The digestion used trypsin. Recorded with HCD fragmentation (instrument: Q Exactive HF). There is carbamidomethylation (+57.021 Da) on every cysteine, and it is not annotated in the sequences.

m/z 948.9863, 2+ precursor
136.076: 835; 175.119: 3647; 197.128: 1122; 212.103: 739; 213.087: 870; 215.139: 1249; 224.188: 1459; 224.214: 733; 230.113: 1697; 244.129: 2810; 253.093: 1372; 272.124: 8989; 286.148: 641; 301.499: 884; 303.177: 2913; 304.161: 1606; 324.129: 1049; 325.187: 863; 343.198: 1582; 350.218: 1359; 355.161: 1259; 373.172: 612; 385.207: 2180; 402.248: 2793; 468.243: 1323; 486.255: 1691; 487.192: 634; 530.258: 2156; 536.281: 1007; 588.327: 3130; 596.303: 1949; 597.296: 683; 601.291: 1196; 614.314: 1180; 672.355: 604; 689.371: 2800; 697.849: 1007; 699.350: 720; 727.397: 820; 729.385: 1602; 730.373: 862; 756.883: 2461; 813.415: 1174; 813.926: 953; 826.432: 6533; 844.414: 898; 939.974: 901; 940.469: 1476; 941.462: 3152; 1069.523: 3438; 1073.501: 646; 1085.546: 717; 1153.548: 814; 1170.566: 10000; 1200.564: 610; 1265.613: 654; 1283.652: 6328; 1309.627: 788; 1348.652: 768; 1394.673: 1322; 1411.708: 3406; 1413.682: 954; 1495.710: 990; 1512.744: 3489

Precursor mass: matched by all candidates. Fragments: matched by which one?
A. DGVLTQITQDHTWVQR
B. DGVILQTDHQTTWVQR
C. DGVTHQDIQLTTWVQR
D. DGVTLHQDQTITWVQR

Best fit: A

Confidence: high
Assigned peaks: y1 (175.12) | internal-LT-H2O (197.13) | internal-TQ-H2O (212.10) | internal-LT (215.14) | internal-TQ (230.11) | a3 (244.13) | internal-DH (253.09) | b3 (272.12) | y2-NH3 (286.15) | y2 (303.18) | internal-LTQ-H2O (325.19) | internal-LTQ (343.20) | b4 (385.21) | y3 (402.25) | b5-H2O (468.24) | b5 (486.26) | y4 (588.33) | b6-H2O (596.30) | b6-NH3 (597.30) | b6 (614.31) | y5-NH3 (672.36) | y5 (689.37) | y11-NH3²⁺ (697.85) | b7 (727.40) | y12²⁺ (756.88) | y13²⁺ (813.42) | y6 (826.43) | precursor-H2O²⁺ (939.97) | precursor-NH3²⁺ (940.47) | y7 (941.46) | y8 (1069.52) | y9-NH3 (1153.55) | y9 (1170.57) | y10 (1283.65) | b12 (1309.63) | y11-NH3 (1394.67) | y11 (1411.71) | b13 (1495.71) | y12 (1512.74)